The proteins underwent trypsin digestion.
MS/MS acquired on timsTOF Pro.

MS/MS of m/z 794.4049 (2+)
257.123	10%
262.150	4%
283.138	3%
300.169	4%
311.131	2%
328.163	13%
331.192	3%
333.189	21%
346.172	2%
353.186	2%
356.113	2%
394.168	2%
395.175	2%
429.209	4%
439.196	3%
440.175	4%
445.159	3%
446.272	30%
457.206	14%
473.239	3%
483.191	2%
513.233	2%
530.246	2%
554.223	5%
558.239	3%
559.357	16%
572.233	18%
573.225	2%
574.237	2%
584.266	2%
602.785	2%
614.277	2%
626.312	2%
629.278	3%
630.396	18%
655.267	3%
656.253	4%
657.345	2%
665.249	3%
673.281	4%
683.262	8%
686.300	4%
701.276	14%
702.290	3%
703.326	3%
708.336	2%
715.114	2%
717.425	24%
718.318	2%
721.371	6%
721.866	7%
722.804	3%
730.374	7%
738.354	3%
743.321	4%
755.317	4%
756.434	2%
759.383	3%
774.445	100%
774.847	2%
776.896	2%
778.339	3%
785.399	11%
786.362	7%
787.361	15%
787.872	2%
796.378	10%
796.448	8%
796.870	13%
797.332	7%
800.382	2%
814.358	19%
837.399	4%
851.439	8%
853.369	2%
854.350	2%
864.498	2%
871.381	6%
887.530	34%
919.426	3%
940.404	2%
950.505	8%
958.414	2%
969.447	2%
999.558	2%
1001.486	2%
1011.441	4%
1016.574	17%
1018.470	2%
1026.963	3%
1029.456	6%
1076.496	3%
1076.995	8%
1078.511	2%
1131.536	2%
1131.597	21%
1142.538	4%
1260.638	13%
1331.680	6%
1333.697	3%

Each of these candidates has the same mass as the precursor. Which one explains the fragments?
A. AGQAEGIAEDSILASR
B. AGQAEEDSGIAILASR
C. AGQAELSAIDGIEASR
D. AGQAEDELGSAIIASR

Choice D (AGQAEDELGSAIIASR). The b and y ion matches total 13 for A, 17 for B, 9 for C and 23 for D.

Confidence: near certain
Peak assignments:
- 262.150: y2+
- 333.189: y3+
- 446.272: y4+
- 559.357: y5+
- 630.396: y6+
- 717.425: y7+
- 774.445: y8+
- 887.530: y9+
- 1016.574: y10+
- 1131.597: y11+
- 1260.638: y12+
- 1331.680: y13+
- 730.374: y14++
- 257.123: b3+
- 328.163: b4+
- 457.206: b5+
- 572.233: b6+
- 701.276: b7+
- 814.358: b8+
- 871.381: b9+
- 958.414: b10+
- 1029.456: b11+
- 1142.538: b12+
- 756.434: y8-H2O+
- 999.558: y10-NH3+
- 657.345: y13-H2O++
- 721.371: y14-H2O++
- 721.866: y14-NH3++
- 311.131: b4-NH3+
- 439.196: b5-H2O+
- 440.175: b5-NH3+
- 554.223: b6-H2O+
- 683.262: b7-H2O+
- 797.332: b8-NH3+
- 853.369: b9-H2O+
- 854.350: b9-NH3+
- 940.404: b10-H2O+
- 1011.441: b11-H2O+
- 300.169: a4+
- 429.209: a5+
- 673.281: a7+
- 786.362: a8+
- 785.399: precursor-H2O++
- 445.159: AEDE internal